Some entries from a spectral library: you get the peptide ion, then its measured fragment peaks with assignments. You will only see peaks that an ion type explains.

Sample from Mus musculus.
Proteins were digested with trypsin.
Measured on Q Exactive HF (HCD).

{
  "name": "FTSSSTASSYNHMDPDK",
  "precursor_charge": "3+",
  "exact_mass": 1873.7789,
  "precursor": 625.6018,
  "mz": [110.072, 120.081, 129.102, 130.086, 136.076, 147.113, 175.072, 221.128, 231.114, 249.123, 262.141, 359.193, 474.222, 597.249, 683.296, 726.805, 742.323, 770.317, 813.836, 856.365, 1106.455, 1193.491, 1264.532],
  "intensity": [147, 999, 150, 119, 81, 227, 76, 648, 152, 254, 89, 593, 74, 83, 74, 110, 81, 82, 141, 77, 133, 259, 118],
  "assignment": ["immonium H", "immonium F", "y1-H2O", "y1-NH3", "immonium Y", "y1", "internal SS", "a2", "b2-H2O", "b2", "y2", "y3", "y4", "y10^2", "y12^2", "y13^2", "y6", "y14^2", "y15^2", "b9", "y9", "y10", "y11"]
}
How sure: confident

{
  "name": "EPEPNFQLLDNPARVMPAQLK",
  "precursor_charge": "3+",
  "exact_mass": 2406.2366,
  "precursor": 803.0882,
  "mz": [101.071, 102.055, 120.081, 129.103, 130.087, 147.113, 199.108, 209.092, 212.103, 227.103, 260.197, 297.156, 338.135, 359.171, 487.230, 549.229, 555.830, 556.344, 612.848, 670.362, 684.707, 696.296, 726.905, 783.447, 838.473, 838.963, 847.477, 921.011, 978.031, 978.534, 1026.556, 1224.687],
  "intensity": [188, 660, 212, 303, 207, 410, 219, 543, 647, 190, 307, 213, 269, 211, 180, 238, 170, 593, 518, 488, 629, 340, 754, 999, 126, 333, 744, 653, 261, 360, 655, 173],
  "assignment": ["immonium Q", "a1", "immonium F", "y1-H2O", "y1-NH3", "y1", "a2", "b2-H2O", "internal PN", "b2", "y2", "internal PAQ", "b3-H2O", "internal PNF", "internal PNFQ", "b5-H2O", "y10^2", "y5", "y11^2", "y12^2", "y18^3", "b6-H2O", "y13^2", "y14^2", "y15-H2O^2", "y15-NH3^2", "y15^2", "y16^2", "y17^2", "y17^2 iso1", "y18^2", "y11"]
}
How sure: confident